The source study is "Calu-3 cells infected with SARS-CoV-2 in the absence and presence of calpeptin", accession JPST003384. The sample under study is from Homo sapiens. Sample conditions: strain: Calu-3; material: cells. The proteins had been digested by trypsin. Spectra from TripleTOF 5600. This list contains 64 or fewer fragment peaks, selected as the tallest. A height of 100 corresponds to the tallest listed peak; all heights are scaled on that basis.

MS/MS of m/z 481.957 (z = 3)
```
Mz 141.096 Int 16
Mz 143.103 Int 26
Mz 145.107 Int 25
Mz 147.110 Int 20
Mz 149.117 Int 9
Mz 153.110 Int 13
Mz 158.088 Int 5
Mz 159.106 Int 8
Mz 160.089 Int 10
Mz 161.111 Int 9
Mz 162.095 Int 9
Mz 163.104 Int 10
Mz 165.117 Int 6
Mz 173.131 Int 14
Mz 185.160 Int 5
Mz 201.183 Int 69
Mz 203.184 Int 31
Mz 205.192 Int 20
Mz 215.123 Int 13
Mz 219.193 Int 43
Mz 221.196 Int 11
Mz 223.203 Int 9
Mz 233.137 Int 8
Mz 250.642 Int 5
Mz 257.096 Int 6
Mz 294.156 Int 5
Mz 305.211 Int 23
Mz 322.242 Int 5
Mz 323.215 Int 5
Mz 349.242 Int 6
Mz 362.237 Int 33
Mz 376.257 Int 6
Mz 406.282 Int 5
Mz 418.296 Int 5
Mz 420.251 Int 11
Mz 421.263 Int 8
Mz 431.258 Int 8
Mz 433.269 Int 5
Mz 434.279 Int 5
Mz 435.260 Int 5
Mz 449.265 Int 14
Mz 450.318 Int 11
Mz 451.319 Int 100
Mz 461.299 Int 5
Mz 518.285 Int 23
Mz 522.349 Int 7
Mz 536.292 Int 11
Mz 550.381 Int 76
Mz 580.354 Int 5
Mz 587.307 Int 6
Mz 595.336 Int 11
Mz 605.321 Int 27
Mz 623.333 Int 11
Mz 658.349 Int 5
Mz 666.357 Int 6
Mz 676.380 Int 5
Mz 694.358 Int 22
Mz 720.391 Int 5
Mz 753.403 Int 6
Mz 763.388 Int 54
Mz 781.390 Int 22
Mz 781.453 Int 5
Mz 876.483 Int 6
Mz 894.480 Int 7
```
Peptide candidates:
1) (itraq8)-GSSSASIVK(itraq8) | secure
Modifications: an iTRAQ 8-plex tag on the N-terminus and an iTRAQ 8-plex tag on K9; Chemical formula: C48[13C]14H110N16[15N]2O20; Explained intensity: 46%; Cleavages seen: 8 of 8; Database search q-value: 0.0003; Protein: Desmoglein-2 (DSG2, Q14126); Protein's organism: Homo sapiens; Measured neutral mass: 1442.849 Da
Explained peaks:
451.319  y1+ +K(itraq8)
550.381  y2+ +V
362.237  b1+ +(itraq8)-G
449.265  b2+ +S
536.292  b3+ +S
623.333  b4+ +S
694.358  b5+ +A
781.390  b6+ +S
894.480  b7+ +I
431.258  b2-H2O+
518.285  b3-H2O+
605.321  b4-H2O+
763.388  b6-H2O+
876.483  b7-H2O+
595.336  a4+
753.403  a6+
305.211  tag ion